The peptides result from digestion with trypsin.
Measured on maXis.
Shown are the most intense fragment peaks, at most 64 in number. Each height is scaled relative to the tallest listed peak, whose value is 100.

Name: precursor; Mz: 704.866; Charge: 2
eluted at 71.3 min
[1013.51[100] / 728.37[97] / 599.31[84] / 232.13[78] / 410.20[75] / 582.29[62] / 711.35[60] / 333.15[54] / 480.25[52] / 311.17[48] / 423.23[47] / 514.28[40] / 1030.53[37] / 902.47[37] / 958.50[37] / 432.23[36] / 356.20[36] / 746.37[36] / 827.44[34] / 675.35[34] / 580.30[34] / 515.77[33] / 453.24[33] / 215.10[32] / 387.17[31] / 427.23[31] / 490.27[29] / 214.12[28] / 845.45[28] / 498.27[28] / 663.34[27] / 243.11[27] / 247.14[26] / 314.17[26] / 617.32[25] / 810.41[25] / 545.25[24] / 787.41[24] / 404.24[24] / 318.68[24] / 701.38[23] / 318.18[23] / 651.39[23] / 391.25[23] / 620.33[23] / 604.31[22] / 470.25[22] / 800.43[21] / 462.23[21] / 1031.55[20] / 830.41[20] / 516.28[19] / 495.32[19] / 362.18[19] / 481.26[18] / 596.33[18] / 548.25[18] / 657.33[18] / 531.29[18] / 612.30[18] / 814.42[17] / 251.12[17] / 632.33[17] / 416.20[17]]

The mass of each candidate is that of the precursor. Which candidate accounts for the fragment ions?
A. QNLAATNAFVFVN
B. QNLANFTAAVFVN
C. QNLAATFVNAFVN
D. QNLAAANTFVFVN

It is C, QNLAATFVNAFVN.

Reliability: 99%
Marked peaks: y2-H2O (214.12), y2-NH3 (215.10), y2 (232.13), b2 (243.11), internal-AFV (318.18), internal-NAF (333.15), b3 (356.20), b4-NH3 (410.20), b4 (427.23), b5 (498.27), b6-NH3 (582.29), b6 (599.31), y6 (663.34), b7-H2O (728.37), b7 (746.37), y7 (810.41), b8-H2O (827.44), b8 (845.45), b10-NH3 (1013.51), b10 (1030.53)